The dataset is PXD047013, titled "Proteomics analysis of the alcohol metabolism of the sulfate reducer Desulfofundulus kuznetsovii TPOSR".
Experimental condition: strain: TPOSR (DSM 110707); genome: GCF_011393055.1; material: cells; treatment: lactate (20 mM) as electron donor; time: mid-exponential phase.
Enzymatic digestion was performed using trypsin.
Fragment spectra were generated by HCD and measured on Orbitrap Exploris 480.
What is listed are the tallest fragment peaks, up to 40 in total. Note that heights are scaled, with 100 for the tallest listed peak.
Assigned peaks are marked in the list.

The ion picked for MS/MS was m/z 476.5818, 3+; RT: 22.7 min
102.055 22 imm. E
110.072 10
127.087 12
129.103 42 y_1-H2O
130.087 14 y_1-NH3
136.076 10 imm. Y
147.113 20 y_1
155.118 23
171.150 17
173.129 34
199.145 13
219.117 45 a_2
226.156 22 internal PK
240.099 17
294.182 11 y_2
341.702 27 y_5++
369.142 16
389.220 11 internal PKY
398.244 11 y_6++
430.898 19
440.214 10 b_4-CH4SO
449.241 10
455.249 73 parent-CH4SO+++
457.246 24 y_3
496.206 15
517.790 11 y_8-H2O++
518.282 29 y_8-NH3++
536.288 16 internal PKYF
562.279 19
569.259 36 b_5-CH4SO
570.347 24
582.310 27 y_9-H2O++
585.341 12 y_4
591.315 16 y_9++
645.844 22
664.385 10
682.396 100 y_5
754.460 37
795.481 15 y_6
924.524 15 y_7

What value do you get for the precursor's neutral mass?
Neutral mass: 1426.724 Da; formula: (m/z − 1.00728) × 3.

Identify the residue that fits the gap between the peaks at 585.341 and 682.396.
Subtraction gives 97.055, which matches the residue mass of proline (P) (97.053).

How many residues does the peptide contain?
It has 11 residues.

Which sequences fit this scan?
M(ox)VEQELPKYFK (very high)

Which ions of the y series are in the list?
y1, y2, y3, y4, y5, y6, y7 and y9.

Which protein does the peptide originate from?
2-oxoglutarate ferredoxin oxidoreductase subunit beta (SAMN02745219_02101, A0A1M6HU90, Desulfofundulus thermosubterraneus), residues 227 to 237.

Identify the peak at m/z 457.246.
For m/z 457.246, the assignment is y_3: the last 3 residues (YFK), charge 1+.